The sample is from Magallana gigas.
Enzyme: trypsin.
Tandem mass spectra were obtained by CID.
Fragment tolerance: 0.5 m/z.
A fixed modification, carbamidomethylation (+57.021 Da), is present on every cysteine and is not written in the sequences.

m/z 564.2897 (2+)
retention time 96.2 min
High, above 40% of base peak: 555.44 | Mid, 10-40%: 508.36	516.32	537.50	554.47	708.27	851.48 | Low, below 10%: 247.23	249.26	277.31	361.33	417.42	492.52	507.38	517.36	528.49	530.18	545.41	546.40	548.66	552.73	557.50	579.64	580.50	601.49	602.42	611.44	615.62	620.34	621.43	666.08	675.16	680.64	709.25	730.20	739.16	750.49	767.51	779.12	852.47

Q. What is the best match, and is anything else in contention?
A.
  LYTELFGER [0.99]

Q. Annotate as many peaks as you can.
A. 249.26 -> a2; 277.31 -> b2; 361.33 -> y3; 507.38 -> b4; 508.36 -> y4; 555.44 -> p-18^2; 620.34 -> b5; 621.43 -> y5; 750.49 -> y6; 767.51 -> b6; 851.48 -> y7; 852.47 -> y7 iso1

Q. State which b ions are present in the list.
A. b2, b4, b5 and b6.

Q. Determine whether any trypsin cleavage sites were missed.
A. None.

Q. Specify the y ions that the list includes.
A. y3, y4, y5, y6 and y7.